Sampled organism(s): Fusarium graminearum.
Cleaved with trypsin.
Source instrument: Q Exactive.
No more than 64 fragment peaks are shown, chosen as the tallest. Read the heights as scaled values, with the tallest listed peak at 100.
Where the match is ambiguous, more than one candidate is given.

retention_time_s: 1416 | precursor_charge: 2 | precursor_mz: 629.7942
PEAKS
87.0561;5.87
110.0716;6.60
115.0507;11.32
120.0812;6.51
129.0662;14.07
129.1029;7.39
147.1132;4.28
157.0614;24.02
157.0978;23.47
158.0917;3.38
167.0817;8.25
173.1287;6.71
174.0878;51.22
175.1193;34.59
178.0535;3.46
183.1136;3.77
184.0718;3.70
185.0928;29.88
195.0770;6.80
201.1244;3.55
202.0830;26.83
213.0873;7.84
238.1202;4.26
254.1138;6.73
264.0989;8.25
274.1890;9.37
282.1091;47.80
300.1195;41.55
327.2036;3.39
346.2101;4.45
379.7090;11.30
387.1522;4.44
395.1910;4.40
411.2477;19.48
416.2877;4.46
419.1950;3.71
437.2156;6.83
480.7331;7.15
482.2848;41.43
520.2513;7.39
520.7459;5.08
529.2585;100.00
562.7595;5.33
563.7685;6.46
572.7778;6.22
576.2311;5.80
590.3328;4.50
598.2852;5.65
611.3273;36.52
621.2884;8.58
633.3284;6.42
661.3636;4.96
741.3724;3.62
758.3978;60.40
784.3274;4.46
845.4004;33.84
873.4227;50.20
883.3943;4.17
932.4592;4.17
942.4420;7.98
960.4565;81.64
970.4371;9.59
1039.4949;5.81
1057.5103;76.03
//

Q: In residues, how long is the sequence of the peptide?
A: Length: 11 residues.

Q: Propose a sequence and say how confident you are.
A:
- NSPSDFEAHVR | almost certain, 99%

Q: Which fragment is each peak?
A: 87.0561 a1; 110.0716 immonium H; 120.0812 immonium F; 157.0978 internal-SP-CO; 158.0917 y1-NH3; 167.0817 internal-SP-H2O; 174.0878 a2; 175.1193 y1; 184.0718 b2-H2O; 185.0928 internal-SP; 202.0830 b2; 274.1890 y2; 282.1091 b3-NH3; 300.1195 internal-PSD; 387.1522 internal-SPSD; 411.2477 y3; 437.2156 y7^2+; 480.7331 y8^2+; 482.2848 y4; 520.2513 y9-H2O^2+; 520.7459 y9-NH3^2+; 529.2585 y9^2+; 563.7685 y10-H2O^2+; 572.7778 y10^2+; 576.2311 internal-PSDFE; 611.3273 y5; 621.2884 precursor-NH3^2+; 741.3724 y6-NH3; 758.3978 y6; 873.4227 y7; 942.4420 y8-H2O; 960.4565 y8; 1039.4949 y9-H2O; 1057.5103 y9

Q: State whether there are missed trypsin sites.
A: Zero.

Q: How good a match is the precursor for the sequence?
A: 0.0 ppm, based on a calculated m/z of 629.7942.

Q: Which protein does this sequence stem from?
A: Enolase-phosphatase E1 (FUG_LOCUS477656, A0A4V6YWQ3, Gibberella zeae), residues 97 to 107.

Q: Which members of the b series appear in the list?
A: b2.